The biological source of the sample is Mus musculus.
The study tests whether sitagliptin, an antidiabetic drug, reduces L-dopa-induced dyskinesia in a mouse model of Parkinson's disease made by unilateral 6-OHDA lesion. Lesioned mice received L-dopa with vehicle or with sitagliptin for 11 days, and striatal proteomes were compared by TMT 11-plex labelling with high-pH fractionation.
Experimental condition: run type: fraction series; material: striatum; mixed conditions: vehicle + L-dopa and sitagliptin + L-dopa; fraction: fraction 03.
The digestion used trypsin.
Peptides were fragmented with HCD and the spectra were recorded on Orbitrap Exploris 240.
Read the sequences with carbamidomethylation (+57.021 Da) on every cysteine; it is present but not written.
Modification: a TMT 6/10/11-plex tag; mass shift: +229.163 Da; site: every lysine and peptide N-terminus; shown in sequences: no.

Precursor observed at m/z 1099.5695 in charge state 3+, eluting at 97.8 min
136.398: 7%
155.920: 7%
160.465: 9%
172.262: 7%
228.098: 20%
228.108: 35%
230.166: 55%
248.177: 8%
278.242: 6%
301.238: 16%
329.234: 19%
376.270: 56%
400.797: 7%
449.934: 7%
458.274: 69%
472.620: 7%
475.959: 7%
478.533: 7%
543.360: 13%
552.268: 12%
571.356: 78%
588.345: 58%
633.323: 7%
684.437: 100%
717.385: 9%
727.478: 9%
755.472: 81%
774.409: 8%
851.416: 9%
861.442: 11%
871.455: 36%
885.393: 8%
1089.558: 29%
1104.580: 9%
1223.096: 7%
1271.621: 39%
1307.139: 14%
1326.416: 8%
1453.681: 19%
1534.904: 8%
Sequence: VEILAPPNGSVPGDRITFDAFPGEPDK
Conf.: 90%
Molecular formula: C144[13C]8H236N34[15N]2O45
Mass error: -19.0 ppm
Backbone bonds with an ion: 13 of 26
Protein: Aminoacyl tRNA synthase complex-interacting multifunctional protein 1 (Aimp1, P31230)
Protein positions: 234-260
Organism: Mus musculus
Neutral mass: 3295.687 Da
Residues whose order the peaks leave open: P7-D14, R15-D19, A20-F21, P25-D26
Fragment annotation: 376.270 y1, 588.345 y3, 717.385 y4, 774.409 y5, 871.455 y6, 1089.558 y8, 861.442 y13^2, 1223.096 y21^2, 1271.621 y22^2, 1307.139 y23^2, 329.234 b1, 458.274 b2, 571.356 b3, 684.437 b4, 755.472 b5, 1104.580 b19^2, 301.238 a1, 543.360 a3, 727.478 a5, 552.268 int(PPNGSV), 230.166 cleaved tag